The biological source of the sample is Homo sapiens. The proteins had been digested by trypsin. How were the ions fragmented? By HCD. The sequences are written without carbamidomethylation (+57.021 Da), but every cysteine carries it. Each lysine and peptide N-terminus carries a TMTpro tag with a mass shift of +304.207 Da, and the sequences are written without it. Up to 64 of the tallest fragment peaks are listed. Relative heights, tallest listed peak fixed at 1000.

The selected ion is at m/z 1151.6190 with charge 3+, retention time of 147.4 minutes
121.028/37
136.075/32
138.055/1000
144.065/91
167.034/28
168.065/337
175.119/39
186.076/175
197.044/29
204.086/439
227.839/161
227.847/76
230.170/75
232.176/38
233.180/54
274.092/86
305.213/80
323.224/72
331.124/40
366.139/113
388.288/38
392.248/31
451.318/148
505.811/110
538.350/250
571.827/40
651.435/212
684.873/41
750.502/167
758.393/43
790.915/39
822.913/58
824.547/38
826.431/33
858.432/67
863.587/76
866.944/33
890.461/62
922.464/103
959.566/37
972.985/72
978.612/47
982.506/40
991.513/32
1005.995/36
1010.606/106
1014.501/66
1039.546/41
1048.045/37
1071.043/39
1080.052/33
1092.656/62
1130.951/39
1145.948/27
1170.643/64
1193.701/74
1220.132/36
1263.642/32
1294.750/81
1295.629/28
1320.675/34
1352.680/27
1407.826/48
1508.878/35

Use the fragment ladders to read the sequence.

Precursor (3+) at m/z 1151.6190: neutral mass 3451.835 Da.

The y series is read from the C-terminus and starts from water plus a proton (19.018):
y1 451.318: +432.300 = K(+304.21)
y2 538.350: +87.032 = S
y3 651.435: +113.085 = L/I
y4 750.502: +99.067 = V
y5 863.587: +113.085 = L/I
y6 978.612: +115.025 = D
y7 1092.656: +114.044 = N
y8 1193.701: +101.045 = T
y9 1294.750: +101.049 = T
y10 1407.826: +113.076 = L/I
y11 1508.878: +101.052 = T
MH+ - last y ion: 1943.96 = a gap (residues unknown)

Beginning at a proton (1.007), read the b ions from the N-terminus:
b1 392.248: +391.241 = S with the terminal +304.21
b2 824.547: +432.299 = K(+304.21)
b4 1010.606: +186.059 = a mass that would fit A + D, or E + G
b5 1170.643: +160.037 = C(+57.02)

b 1170.643 plus y 1508.878 differs from the neutral mass plus two protons by 774.33 = a gap (residues unknown)

Together the steps give SK{186.059}C{774.33}TLTTNDLVLSK, with each open stretch written as its mass. L = Leu or Ile.

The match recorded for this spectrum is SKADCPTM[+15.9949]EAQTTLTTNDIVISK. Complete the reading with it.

186.059 = AD (calculated 186.064)
774.33 = PTM[+15.9949]EAQT (calculated 774.322)
Peptide mass: 3451.836 Da (calculated).

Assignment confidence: 99%
Matched peaks:
538.350	y2
651.435	y3
750.502	y4
451.318	y1
505.811	b4^2
1010.606	b4
922.464	b11^2
1294.750	y9
305.213	whole tag
863.587	y5
1193.701	y8
972.985	b12^2
858.432	b10^2
1014.501	b13-18^2
1170.643	b5
1092.656	y7
822.913	b9^2
1407.826	y10
978.612	y6
758.393	b8^2
684.873	b7^2
331.124	internal TND
1071.043	b14-18^2
824.547	b2
1508.878	y11
1080.052	b14^2
392.248	b1
1295.629	b18^2
1145.948	precursor-17^3